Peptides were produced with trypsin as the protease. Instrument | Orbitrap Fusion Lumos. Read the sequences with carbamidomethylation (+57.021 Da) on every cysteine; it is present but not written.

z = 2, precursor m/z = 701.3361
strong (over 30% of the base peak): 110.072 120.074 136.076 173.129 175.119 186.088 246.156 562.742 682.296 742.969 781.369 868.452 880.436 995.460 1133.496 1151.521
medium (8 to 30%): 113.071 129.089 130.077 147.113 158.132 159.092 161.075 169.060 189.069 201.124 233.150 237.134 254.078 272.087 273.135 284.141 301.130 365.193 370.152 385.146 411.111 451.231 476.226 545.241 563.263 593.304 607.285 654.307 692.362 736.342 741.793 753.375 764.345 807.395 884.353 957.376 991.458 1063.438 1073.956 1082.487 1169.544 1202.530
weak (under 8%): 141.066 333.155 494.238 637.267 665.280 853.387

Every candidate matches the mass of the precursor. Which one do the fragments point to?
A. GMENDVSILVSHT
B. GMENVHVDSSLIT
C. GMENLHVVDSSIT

(C)

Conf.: high, 99%
Peaks accounted for: y2 at 233.15, b2 at 189.07, b5 at 545.24, b6 at 682.30, b7 at 781.37, b8 at 880.44, b9 at 995.46, b10 at 1082.49, b11 at 1169.54, b6-NH3 at 665.28, b7-NH3 at 764.35, b11-H2O at 1151.52, a2 at 161.08, a6 at 654.31, a7 at 753.38, int. NLH at 365.19, int. HVVD at 451.23, int. ENLH at 494.24, imm H at 110.07